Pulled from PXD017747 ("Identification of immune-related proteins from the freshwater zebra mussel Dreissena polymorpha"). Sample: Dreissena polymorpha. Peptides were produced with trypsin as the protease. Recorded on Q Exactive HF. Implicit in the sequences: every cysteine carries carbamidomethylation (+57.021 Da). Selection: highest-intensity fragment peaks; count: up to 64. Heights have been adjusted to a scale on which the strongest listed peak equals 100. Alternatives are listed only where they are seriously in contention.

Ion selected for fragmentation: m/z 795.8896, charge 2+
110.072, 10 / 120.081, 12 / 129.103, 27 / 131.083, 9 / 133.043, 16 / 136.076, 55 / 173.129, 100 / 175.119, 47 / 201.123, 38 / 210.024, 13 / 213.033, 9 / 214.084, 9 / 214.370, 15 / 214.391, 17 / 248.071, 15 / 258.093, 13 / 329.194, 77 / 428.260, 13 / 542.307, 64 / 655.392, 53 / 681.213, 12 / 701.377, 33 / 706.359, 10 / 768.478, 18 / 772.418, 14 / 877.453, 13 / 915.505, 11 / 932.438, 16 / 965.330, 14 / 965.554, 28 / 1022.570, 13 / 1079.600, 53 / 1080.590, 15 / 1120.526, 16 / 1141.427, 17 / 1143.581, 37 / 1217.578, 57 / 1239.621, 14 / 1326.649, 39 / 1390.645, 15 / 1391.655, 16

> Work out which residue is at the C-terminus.
Arginine (R).

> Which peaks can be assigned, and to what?
- imm. C(cam), 133.043
- a2, 173.129
- y1, 175.119
- b2, 201.123
- int SC, 248.071
- y3, 329.194
- y4, 428.260
- y5, 542.307
- y6, 655.392
- y7, 768.478
- y8, 915.505
- y9-64, 965.554
- y10-64, 1022.570
- y11-64, 1079.600
- y11, 1143.581
- y12-64, 1239.621
- y13, 1390.645
- y13 13C, 1391.655

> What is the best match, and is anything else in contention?
TVSCGGNM(ox)LLNVGPR
Probability correct: 99%

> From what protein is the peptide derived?
alpha-L-fucosidase (DPMN_120771, A0A9D4GP93), residues 319 to 333.

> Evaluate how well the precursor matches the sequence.
With a calculated m/z of 795.8900, the error comes to -0.5 ppm.

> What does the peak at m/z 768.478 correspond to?
Assignment for m/z 768.478: y7, i.e. the last 7 residues (LLNVGPR), charge 1+.